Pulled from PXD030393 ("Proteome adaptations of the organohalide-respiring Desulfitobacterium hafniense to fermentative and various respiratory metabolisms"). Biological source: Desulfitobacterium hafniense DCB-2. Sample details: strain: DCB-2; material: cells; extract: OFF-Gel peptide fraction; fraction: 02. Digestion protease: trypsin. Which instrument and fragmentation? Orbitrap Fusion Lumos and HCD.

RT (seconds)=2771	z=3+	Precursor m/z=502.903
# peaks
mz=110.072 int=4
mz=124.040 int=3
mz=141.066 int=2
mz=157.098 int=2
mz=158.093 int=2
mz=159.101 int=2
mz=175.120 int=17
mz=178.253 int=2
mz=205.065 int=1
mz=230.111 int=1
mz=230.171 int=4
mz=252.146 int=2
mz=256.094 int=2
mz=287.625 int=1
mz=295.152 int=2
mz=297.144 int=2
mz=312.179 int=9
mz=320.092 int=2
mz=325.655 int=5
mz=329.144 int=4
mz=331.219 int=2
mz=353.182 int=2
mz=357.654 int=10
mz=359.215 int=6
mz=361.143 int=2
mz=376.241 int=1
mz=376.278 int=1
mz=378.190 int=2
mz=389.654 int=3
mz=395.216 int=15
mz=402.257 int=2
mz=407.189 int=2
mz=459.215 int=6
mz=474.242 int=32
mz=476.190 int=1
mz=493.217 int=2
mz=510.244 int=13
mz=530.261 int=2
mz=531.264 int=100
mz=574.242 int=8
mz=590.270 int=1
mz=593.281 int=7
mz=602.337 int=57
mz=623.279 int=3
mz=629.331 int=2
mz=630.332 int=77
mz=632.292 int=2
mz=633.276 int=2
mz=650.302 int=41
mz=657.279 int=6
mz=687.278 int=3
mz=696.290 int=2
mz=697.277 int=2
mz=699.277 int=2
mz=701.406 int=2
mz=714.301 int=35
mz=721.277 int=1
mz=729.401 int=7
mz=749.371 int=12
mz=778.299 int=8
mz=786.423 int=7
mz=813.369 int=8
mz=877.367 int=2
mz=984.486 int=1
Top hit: [TMT6plex]-EDGVVGM[Oxidation]DM[Oxidation]HR
How sure: 0.99
Chemical formula: C57[13C]4H100N17[15N]O22S2
Monoisotopic mass: 1505.6806 Da
Cleavages seen: 10 of 10
From protein: 4Fe-4S ferredoxin iron-sulfur binding domain protein (Dhaf_0259, B8G0Q8)
Protein positions: 142-152
Observed mass: 1505.687 Da
Residues the ladder does not order: none
Matched peaks: y1 (175.120) | y2 (312.179) | y3 (459.215) | y3++ (230.111) | y4 (574.242) | y4++ (287.625) | y5 (721.277) | y5++ (361.143) | y6 (778.299) | y6++ (389.654) | y7 (877.367) | b1 (359.215) | b2 (474.242) | b3 (531.264) | b4 (630.332) | b5 (729.401) | b6 (786.423) | y1-NH3 (158.093) | y2-NH3 (295.152) | y3-CH4SO (395.216) | y4-CH4SO (510.244) | y5-CH4SO (657.279) | y5-CH4SO++ (329.144) | y6-CH4SO (714.301) | y6-CH4SO++ (357.654) | y7-CH4SO (813.369) | b8-CH4SO (984.486) | a1 (331.219) | a4 (602.337) | a5 (701.406) | int GV (157.098) | int GM[Oxidation] (205.065) | int GM[Oxidation]D (320.092) | H immonium (110.072) | intact tag (230.171)